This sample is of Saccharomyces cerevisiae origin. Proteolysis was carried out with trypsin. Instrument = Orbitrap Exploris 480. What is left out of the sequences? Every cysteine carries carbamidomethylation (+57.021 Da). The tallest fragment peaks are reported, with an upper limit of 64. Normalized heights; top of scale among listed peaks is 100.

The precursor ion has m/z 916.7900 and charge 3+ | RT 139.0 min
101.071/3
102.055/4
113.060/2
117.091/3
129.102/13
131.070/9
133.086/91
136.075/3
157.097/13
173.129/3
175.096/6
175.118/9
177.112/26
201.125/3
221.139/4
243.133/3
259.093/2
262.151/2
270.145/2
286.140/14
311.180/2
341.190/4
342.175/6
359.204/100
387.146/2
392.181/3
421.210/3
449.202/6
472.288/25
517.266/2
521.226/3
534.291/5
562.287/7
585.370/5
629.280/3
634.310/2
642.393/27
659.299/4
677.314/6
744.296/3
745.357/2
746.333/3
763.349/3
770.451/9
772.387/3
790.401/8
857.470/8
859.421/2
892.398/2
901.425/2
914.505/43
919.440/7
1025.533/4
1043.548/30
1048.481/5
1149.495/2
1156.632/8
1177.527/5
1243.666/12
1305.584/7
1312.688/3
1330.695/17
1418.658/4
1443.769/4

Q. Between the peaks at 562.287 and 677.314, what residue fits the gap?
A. The spacing of 115.027 matches aspartate (D), whose residue mass is 115.027.

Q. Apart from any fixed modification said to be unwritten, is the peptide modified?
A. Negative.

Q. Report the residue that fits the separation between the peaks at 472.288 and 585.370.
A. Between the peaks lies a gap of 113.082, matching leucine or isoleucine (L/I), for which the residue mass is 113.084.

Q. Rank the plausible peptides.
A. GVEYLDLEEEQLSSLEGSQGLIPSR
Posterior probability: 99%

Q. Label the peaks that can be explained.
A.
* 175.118 = y1
* 262.151 = y2
* 359.204 = y3
* 472.288 = y4
* 585.370 = y5
* 642.393 = y6
* 770.451 = y7
* 914.505 = y9
* 1043.548 = y10
* 1156.632 = y11
* 1243.666 = y12
* 1330.695 = y13
* 1443.769 = y14
* 157.097 = b2
* 286.140 = b3
* 449.202 = b4
* 562.287 = b5
* 677.314 = b6
* 790.401 = b7
* 919.440 = b8
* 1048.481 = b9
* 1177.527 = b10
* 1305.584 = b11
* 1418.658 = b12
* 341.190 = y3-18
* 342.175 = y3-17
* 1025.533 = y10-18
* 1312.688 = y13-18
* 659.299 = b6-18
* 772.387 = b7-18
* 901.425 = b8-18
* 129.102 = a2
* 421.210 = a4
* 534.291 = a5
* 173.129 = internal LS-28
* 201.125 = internal LS
* 243.133 = internal LE
* 259.093 = internal EE
* 392.181 = internal VEY
* 521.226 = internal EYLD
* 101.071 = imm. Q
* 102.055 = imm. E
* 136.075 = imm. Y

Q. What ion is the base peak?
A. m/z 359.204 is labelled y3, which refers to the last 3 residues (PSR), charge 1+.

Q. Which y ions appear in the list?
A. y1, y2, y3, y4, y5, y6, y7, y9, y10, y11, y12, y13 and y14.